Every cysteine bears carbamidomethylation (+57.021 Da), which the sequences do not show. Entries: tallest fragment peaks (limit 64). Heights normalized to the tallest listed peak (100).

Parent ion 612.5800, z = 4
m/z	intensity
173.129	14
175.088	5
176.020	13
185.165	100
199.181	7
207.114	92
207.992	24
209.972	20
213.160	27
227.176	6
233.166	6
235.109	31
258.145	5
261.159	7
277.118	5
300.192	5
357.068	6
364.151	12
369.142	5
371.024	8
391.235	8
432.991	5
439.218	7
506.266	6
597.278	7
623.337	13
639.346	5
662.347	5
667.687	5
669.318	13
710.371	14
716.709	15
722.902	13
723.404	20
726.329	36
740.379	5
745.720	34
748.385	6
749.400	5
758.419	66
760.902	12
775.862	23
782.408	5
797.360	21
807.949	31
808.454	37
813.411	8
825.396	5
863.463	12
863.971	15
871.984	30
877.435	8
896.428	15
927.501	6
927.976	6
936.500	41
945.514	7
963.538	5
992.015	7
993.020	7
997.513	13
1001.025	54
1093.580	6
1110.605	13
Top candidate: VISFEEQVASIRQHLASIYEK
How sure: 0.99
Chemical formula: C110H175N29O34; Precursor error: +2.2 ppm; Intensity explained: 64%; Species: Mus musculus; Precursor neutral mass: 2446.291 Da
Interpreted peaks: y3 = 439.218; y6 = 710.371; y12(2+) = 722.902; y13(2+) = 758.419; y14(2+) = 807.949; y15(2+) = 871.984; y16(2+) = 936.500; y17(2+) = 1001.025; y17(3+) = 667.687; y18(3+) = 716.709; y19(3+) = 745.720; b2 = 213.160; b3 = 300.192; y2-18 = 258.145; y15-17(2+) = 863.463; y16-18(2+) = 927.501; y17-18(2+) = 992.015; a2 = 185.165; int. SF-28 = 207.114; int. SF = 235.109; int. FE = 277.118; int. SFE = 364.151; y12(2+) isotope = 723.404; y14(2+) isotope = 808.454; y15-17(2+) isotope = 863.971

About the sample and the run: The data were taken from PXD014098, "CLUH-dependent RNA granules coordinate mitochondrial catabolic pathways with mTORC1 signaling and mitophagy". The sample was taken from Mus musculus. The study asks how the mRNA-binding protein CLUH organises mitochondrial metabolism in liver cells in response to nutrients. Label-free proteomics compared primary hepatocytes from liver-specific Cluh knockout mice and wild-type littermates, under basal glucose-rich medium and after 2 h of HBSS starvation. Experimental condition: material: primary hepatocytes; genotype: liver-specific Cluh knockout. Proteins were cut into peptides with trypsin. Instrument used: Q Exactive. Fragmentation used: HCD.